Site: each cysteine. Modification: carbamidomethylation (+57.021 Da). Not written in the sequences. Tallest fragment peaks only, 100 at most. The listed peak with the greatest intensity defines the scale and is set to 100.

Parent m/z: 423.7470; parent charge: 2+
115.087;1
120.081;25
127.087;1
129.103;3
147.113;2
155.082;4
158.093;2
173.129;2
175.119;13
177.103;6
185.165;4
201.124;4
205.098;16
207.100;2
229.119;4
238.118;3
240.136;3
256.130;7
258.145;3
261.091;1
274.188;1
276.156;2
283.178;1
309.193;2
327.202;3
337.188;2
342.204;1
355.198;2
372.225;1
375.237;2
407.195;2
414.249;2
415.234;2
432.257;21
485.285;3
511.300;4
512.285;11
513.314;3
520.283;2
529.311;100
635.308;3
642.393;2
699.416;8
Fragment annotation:
immonium F	120.081
internal PG-CO	127.087
internal PG	155.082
y1-NH3	158.093
internal TV-CO	173.129
y1	175.119
a2	177.103
internal TV	201.124
b2	205.098
internal PGT-H2O	238.118
internal GTV-H2O	240.136
internal PGT	256.130
internal GTV	258.145
y2	274.188
internal PGTV	355.198
y3	375.237
y4-H2O	414.249
b4	415.234
y4	432.257
y5-H2O	511.300
y5-NH3	512.285
y5	529.311
y6	642.393
y7	699.416
Candidate: FGIPGTVR
Confidence in the match: 0.99
Next best: none in contention
Modified residues: none | Elemental formula: C39H63N11O10 | Precursor mass error: +4.1 ppm | Explained intensity: 86% | Bond coverage: 7 of 7 | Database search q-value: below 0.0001 | Protein: Large ribosomal subunit protein uL2 (rplB, A0A0B7GXP4) | Location: 72-79 | Precursor neutral mass: 845.479 Da | Order taken from the database: none

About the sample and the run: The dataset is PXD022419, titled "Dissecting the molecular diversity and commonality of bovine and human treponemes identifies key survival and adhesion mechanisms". Peptides were produced with trypsin as the protease. The data come from Q Exactive.